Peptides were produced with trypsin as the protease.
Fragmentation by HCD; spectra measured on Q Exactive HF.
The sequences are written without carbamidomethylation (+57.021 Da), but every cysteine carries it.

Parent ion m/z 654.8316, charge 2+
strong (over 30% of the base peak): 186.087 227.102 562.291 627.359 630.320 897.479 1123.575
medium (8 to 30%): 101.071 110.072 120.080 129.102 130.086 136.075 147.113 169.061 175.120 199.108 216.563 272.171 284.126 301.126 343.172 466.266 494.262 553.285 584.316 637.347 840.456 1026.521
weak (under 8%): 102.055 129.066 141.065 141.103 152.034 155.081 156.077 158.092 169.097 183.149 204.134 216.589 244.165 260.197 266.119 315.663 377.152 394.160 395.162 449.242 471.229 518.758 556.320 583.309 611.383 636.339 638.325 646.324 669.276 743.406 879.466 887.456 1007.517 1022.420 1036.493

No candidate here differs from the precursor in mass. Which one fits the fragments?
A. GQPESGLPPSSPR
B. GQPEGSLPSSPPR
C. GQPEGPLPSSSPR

Option: C; peptide: GQPEGPLPSSSPR. Matching the b and y ions to the spectrum gives 8 for A, 9 for B and 12 for C.

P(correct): 0.99
Interpreted peaks: 101.07 -> immonium Q | 102.06 -> immonium E | 155.08 -> int. GP | 158.09 -> a2 | 169.06 -> b2-NH3 | 175.12 -> y1 | 186.09 -> b2 | 199.11 -> int. PE-CO | 227.10 -> int. PE | 272.17 -> y2 | 284.13 -> int. PEG | 315.66 -> y6²⁺ | 449.24 -> y9²⁺ | 494.26 -> int. PEGPL | 553.29 -> y11-H2O²⁺ | 562.29 -> y11²⁺ | 630.32 -> y6 | 743.41 -> y7 | 840.46 -> y8 | 879.47 -> y9-H2O | 897.48 -> y9 | 1026.52 -> y10 | 1123.58 -> y11